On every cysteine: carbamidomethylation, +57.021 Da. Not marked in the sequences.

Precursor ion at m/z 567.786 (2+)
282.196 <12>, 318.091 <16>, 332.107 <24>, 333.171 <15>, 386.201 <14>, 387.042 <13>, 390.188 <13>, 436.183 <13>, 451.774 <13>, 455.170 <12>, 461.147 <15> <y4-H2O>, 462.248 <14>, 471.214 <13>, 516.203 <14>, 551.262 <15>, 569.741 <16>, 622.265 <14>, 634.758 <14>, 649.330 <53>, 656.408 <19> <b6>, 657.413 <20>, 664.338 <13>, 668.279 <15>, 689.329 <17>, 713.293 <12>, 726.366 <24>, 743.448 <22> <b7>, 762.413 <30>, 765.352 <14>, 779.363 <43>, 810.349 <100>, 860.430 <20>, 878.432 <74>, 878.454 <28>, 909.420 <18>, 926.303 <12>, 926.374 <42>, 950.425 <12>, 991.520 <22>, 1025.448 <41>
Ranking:
1. KGLPFLSEDE, low, 50%
Neutral mass: 1133.557 Da

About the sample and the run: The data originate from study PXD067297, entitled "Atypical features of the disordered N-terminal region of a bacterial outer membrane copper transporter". The origin of the sample is Caulobacter vibrioides NA1000. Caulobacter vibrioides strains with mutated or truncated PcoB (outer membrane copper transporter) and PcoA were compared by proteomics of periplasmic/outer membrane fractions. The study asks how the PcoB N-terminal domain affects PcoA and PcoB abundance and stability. The sample: strain: NA1000; medium: PYE. The peptides come from proteins digested with trypsin. Measurements were performed with timsTOF Pro as the instrument.